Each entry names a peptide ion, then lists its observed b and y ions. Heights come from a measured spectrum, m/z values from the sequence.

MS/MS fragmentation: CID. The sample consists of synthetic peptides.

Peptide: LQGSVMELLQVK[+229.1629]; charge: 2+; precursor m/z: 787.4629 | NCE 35
```
242.150 <0.03> (b2)
299.171 <0.02> (b3)
376.276 <1.00> (y1)
386.203 <0.04> (b4)
475.344 <0.70> (y2)
479.810 <0.01> (y6++)
485.272 <0.07> (b5)
545.331 <0.03> (y7++)
594.865 <0.02> (y8++)
603.403 <0.74> (y3)
616.312 <0.07> (b6)
638.381 <0.03> (y9++)
666.892 <0.08> (y10++)
716.487 <0.68> (y4)
730.921 <0.21> (y11++)
745.355 <0.19> (b7)
829.571 <0.29> (y5)
858.439 <0.18> (b8)
958.613 <0.31> (y6)
971.523 <0.19> (b9)
1089.654 <0.41> (y7)
1099.582 <0.29> (b10)
1188.722 <0.10> (y8)
1198.650 <0.46> (b11)
1275.754 <0.03> (y9)
1332.776 <0.14> (y10)
```

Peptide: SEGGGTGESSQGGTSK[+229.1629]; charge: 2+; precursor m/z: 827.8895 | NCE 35
```
376.276 <0.19> (y1)
388.146 <0.02> (b5)
463.308 <0.44> (y2)
489.194 <0.03> (b6)
490.764 <0.01> (y8++)
546.215 <0.02> (b7)
564.355 <0.20> (y3)
621.377 <0.29> (y4)
634.320 <0.12> (y11++)
662.831 <0.07> (y12++)
675.258 <0.07> (b8)
678.398 <1.00> (y5)
691.341 <0.09> (y13++)
719.852 <0.79> (y14++)
762.290 <0.03> (b9)
784.373 <0.14> (y15++)
806.457 <0.28> (y6)
849.322 <0.02> (b10)
893.489 <0.35> (y7)
977.381 <0.11> (b11)
980.521 <0.74> (y8)
1034.402 <0.09> (b12)
1091.424 <0.06> (b13)
1109.564 <0.25> (y9)
1166.585 <0.35> (y10)
1192.471 <0.10> (b14)
1267.633 <0.07> (y11)
1279.503 <0.03> (b15)
1324.654 <0.05> (y12)
1438.697 <0.02> (y14)
```

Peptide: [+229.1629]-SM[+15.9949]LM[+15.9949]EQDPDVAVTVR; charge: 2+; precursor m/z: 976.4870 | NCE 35
```
644.409 <0.29> (y6)
856.489 <1.00> (y8)
1096.485 <0.50> (b7)
1308.565 <0.12> (b9)
```

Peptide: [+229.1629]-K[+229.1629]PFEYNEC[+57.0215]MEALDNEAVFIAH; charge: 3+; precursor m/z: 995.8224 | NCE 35
```
340.198 <0.04> (y3)
416.278 <0.01> (b3++)
480.800 <0.09> (b4++)
487.266 <0.12> (y4)
562.331 <0.04> (b5++)
586.335 <0.06> (y5)
587.428 <0.21> (b1)
619.353 <0.08> (b6++)
657.372 <0.10> (y6)
683.874 <0.19> (b7++)
684.481 <0.10> (b2)
763.889 <0.48> (b8++)
786.414 <0.04> (y7)
829.410 <0.20> (b9++)
831.549 <0.04> (b3)
893.931 <0.70> (b10++)
900.457 <0.16> (y8)
929.449 <0.91> (b11++)
931.906 <0.02> (y16++)
960.592 <0.07> (b4)
985.991 <0.01> (b12++)
1015.484 <0.17> (y9)
1043.505 <0.82> (b13++)
1100.526 <0.19> (b14++)
1123.655 <0.05> (b5)
1128.568 <0.18> (y10)
1151.493 <0.02> (y19++)
1165.048 <0.25> (b15++)
1199.605 <0.21> (y11)
1200.566 <0.87> (b16++)
1237.698 <0.05> (b6)
1250.100 <1.00> (b17++)
1323.635 <0.67> (b18++)
1328.648 <0.10> (y12)
1366.741 <0.09> (b7)
1380.177 <0.42> (b19++)
1415.695 <0.50> (b20++)
1459.689 <0.05> (y13)
1526.771 <0.02> (b8)
1619.719 <0.04> (y14)
1657.812 <0.02> (b9)
1748.762 <0.01> (y15)
1786.854 <0.02> (b10)
1857.892 <0.02> (b11)
1970.976 <0.01> (b12)
```

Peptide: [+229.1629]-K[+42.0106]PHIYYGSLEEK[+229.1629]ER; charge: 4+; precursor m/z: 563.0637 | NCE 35
```
175.119 <0.03> (y1)
200.642 <0.01> (b1++)
249.168 <0.03> (b2++)
304.162 <0.57> (y2)
317.697 <0.35> (b3++)
331.213 <0.04> (y3++)
373.878 <0.01> (y7+++)
374.239 <0.16> (b4++)
377.545 <0.02> (b7+++)
395.735 <0.08> (y4++)
400.276 <0.11> (b1)
406.555 <0.02> (b8+++)
444.250 <0.01> (b9+++)
447.240 <0.02> (y9+++)
455.771 <0.11> (b5++)
460.256 <0.02> (y5++)
487.264 <0.06> (b10+++)
497.328 <0.02> (b2)
501.594 <0.01> (y10+++)
516.798 <0.02> (y6++)
530.279 <0.04> (b11+++)
537.303 <0.09> (b6++)
539.289 <0.04> (y11+++)
584.975 <0.02> (y12+++)
588.825 <0.25> (y8++)
609.329 <0.04> (b8++)
617.326 <0.03> (y13+++)
634.387 <0.22> (b3)
649.364 <0.02> (b12+++)
661.419 <0.03> (y3)
665.871 <0.04> (b9++)
670.356 <0.60> (y9++)
692.379 <0.11> (b13+++)
730.393 <0.07> (b10++)
747.471 <0.03> (b4)
751.888 <1.00> (y10++)
794.914 <0.03> (b11++)
808.430 <0.29> (y11++)
925.486 <0.02> (y13++)
```

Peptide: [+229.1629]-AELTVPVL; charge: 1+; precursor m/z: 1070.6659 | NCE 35
```
430.250 <0.06> (b2)
543.334 <0.08> (b3)
644.382 <0.34> (b4)
743.450 <1.00> (b5)
840.503 <0.03> (b6)
939.571 <0.20> (b7)
```

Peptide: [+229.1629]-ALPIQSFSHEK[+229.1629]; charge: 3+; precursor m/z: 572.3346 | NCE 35
```
253.163 <0.05> (y2++)
301.207 <0.06> (b1)
321.692 <0.21> (y3++)
365.208 <0.12> (y4++)
376.276 <1.00> (y1)
414.291 <0.21> (b2)
438.742 <0.09> (y5++)
482.258 <0.09> (y6++)
505.318 <0.43> (y2)
511.344 <0.06> (b3)
546.288 <0.94> (y7++)
602.830 <0.49> (y8++)
605.843 <0.05> (b9++)
624.428 <0.26> (b4)
642.377 <0.26> (y3)
651.356 <0.13> (y9++)
670.364 <0.36> (b10++)
707.898 <0.05> (y10++)
729.409 <0.26> (y4)
752.487 <0.12> (b5)
839.519 <0.08> (b6)
876.478 <0.04> (y5)
963.510 <0.06> (y6)
986.587 <0.08> (b7)
1073.619 <0.08> (b8)
1091.568 <0.05> (y7)
```

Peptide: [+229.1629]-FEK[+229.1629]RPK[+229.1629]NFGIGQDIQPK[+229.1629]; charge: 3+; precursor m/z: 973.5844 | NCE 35
```
376.276 <0.06> (y1)
377.239 <0.01> (b1)
473.328 <0.31> (y2)
506.281 <0.03> (b2)
601.387 <0.02> (y3)
714.471 <0.18> (y4)
737.479 <0.01> (b6++)
794.501 <0.06> (b7++)
829.498 <0.02> (y5)
863.539 <0.02> (b3)
868.035 <0.02> (b8++)
896.545 <0.07> (b9++)
950.556 <0.04> (y13++)
953.088 <0.06> (b10++)
981.598 <0.02> (b11++)
1014.578 <0.04> (y7)
1019.640 <0.02> (b4)
1028.607 <0.02> (y14++)
1045.628 <0.05> (b12++)
1103.141 <1.00> (b13++)
1127.662 <0.01> (y8)
1159.683 <0.09> (b14++)
1184.684 <0.02> (y9)
1207.236 <0.08> (y15++)
1223.712 <0.41> (b15++)
1271.757 <0.03> (y16++)
1331.752 <0.02> (y10)
1473.951 <0.01> (b6)
1792.084 <0.01> (b9)
```

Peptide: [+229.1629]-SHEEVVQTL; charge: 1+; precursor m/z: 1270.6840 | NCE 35
```
454.261 <0.08> (b2)
583.304 <0.18> (b3)
712.346 <0.58> (b4)
811.415 <0.84> (b5)
910.483 <1.00> (b6)
954.489 <0.07> (y8)
1038.542 <0.93> (b7)
1139.589 <0.38> (b8)
```

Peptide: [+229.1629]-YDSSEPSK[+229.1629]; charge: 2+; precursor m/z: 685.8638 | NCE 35
```
345.205 <0.01> (y4++)
376.276 <0.16> (y1)
393.234 <0.13> (b1)
463.308 <0.02> (y2)
508.260 <0.81> (b2)
560.361 <1.00> (y3)
595.292 <0.14> (b3)
776.435 <0.11> (y5)
811.367 <0.65> (b5)
863.467 <0.69> (y6)
978.494 <0.25> (y7)
995.452 <0.05> (b7)
```

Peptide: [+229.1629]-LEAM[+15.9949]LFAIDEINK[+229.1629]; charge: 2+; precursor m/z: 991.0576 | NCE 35
```
343.254 <0.05> (b1)
376.276 <0.09> (y1)
472.297 <0.09> (b2)
490.319 <0.09> (y2)
543.334 <0.09> (b3)
603.403 <0.05> (y3)
690.369 <0.09> (b4)
732.445 <0.18> (y4)
803.453 <0.05> (b5)
847.472 <0.14> (y5)
950.522 <0.18> (b6)
960.556 <1.00> (y6)
1021.559 <0.05> (b7)
1031.593 <0.09> (y7)
1134.643 <0.05> (b8)
1178.662 <0.09> (y8)
1249.670 <0.05> (b9)
```